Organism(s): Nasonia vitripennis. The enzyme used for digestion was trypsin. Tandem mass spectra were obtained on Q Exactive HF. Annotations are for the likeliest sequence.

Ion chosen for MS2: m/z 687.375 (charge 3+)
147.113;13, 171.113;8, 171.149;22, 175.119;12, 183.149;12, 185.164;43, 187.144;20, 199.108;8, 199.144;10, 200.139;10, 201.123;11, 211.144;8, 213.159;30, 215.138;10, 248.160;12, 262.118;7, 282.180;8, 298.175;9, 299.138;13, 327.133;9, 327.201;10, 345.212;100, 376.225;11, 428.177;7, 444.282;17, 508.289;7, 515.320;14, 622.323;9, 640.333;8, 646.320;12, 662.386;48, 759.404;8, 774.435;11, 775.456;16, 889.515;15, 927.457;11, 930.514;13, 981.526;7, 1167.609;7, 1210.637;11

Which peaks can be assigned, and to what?
147.11 y1 | 248.16 y2 | 345.21 y3 | 444.28 y4 | 515.32 y5 | 662.39 y6 | 889.52 y8 | 1210.64 y11 | 213.16 b2 | 376.23 b3 | 640.33 b5 | 327.20 y3-H2O | 622.32 b5-H2O | 185.16 a2 | 171.11 internal AV | 183.15 internal PL-CO | 199.11 internal TP | 201.12 internal LS | 211.14 internal PL | 262.12 internal FN | 298.18 internal PLS | 299.14 internal YY-CO | 327.13 internal YY | 646.32 internal PLSSFN

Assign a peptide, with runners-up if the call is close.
{"VLYYTPLSSFNIFAVPTK": "99%"}

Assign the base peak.
m/z 345.212, ion y3, the last 3 residues (PTK), charge 1+.

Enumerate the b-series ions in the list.
b2, b3 and b5.

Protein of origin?
Bee-milk protein (100123792, A0A7M7GGZ9), residues 262 to 279.